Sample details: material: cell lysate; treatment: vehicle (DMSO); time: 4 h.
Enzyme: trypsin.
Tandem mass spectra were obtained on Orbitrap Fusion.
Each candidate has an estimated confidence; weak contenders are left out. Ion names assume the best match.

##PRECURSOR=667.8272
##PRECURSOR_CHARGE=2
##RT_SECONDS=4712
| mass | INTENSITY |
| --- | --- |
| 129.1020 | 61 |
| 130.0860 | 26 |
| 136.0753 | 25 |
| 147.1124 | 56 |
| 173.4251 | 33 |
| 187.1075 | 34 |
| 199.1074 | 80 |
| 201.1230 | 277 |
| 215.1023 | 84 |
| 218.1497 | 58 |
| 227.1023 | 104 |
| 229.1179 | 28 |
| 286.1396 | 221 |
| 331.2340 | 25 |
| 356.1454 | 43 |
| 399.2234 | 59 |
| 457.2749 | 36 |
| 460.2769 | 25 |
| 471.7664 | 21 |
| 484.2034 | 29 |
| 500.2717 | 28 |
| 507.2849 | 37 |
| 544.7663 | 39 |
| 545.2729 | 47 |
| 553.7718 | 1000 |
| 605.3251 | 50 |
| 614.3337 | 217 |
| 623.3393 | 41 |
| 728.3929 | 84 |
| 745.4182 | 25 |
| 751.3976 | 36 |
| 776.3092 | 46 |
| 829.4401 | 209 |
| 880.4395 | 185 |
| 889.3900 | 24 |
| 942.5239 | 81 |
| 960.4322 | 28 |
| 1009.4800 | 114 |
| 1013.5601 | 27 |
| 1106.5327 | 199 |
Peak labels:
147.1124  y1 +K
218.1497  y2 +A
331.2340  y3 +I
460.2769  y4 +E
623.3393  y5 +Y
751.3976  y6 +Q
880.4395  y7 +E
1009.4800  y8 +E
1106.5327  y9 +P
553.7718  y9 2+
229.1179  b2 +DI
129.1020  y1-H2O
130.0860  y1-NH3
605.3251  y5-H2O
544.7663  y9-H2O 2+
201.1230  a2
199.1074  internal-PE-CO
227.1023  internal-PE
356.1454  internal-PEE
484.2034  internal-PEEQ
776.3092  internal-PEEQYE
136.0753  imm(Y)
545.2729  y9-H2O 2+ iso1
Putative IDs:
1. DIPEEQYEIAK, very high, 99%
Modifications: none
Chemical formula: C59H91N13O22
Theoretical neutral mass: 1333.6402 Da
Precursor mass error: -0.2 ppm
Share of listed intensity explained: 68%
Backbone bonds with an ion: 9 of 10
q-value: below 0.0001
Protein match: ATP-dependent 6-phosphofructokinase (pfkA, A0A3E2V1S3)
Neutral mass: 1333.640 Da